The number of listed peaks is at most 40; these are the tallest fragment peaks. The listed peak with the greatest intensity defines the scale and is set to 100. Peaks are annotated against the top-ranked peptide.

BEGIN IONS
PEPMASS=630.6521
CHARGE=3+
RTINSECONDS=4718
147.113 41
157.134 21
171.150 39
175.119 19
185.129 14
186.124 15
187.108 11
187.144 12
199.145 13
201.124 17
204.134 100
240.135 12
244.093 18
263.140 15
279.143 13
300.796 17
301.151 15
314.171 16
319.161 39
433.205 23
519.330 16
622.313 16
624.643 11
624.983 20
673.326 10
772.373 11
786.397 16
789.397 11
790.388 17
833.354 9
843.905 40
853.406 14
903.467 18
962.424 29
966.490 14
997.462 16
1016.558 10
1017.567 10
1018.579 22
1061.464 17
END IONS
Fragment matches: {"y1 +K": 147.113, "y2 +G": 204.134, "y3 +N(deam)": 319.161, "y4 +N": 433.205, "b4^2": 279.143, "b10^2": 622.313, "b13^2 +TIN": 786.397, "b14^2 +N(deam)": 843.905, "y2-H2O": 186.124, "y2-NH3": 187.108, "y3-H2O": 301.151, "prec-H2O^3": 624.643, "internal-IA-CO": 157.134, "internal-IA": 185.129, "internal-EIA": 314.171, "prec-H2O^3 isotope": 624.983}
Likeliest peptide: ERRDEIAIMETINN(deam)GK, probability 0.85; another sequence or form, probability 0.15
Share of listed intensity explained: 52% | Cleavages seen: 6 of 15 | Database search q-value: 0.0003 | Protein: 4-trimethylaminobutyraldehyde dehydrogenase (Aldh9a1, Q9JLJ3) | Protein's organism: Rattus norvegicus | Precursor neutral mass: 1888.934 Da | Stretches of unproven order: E1-D4, E5-E10, T11-I12

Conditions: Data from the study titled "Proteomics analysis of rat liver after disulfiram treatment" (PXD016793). Species sampled: Rattus norvegicus. The digest was prepared with trypsin. The spectra come from Q Exactive, and fragmentation was by HCD.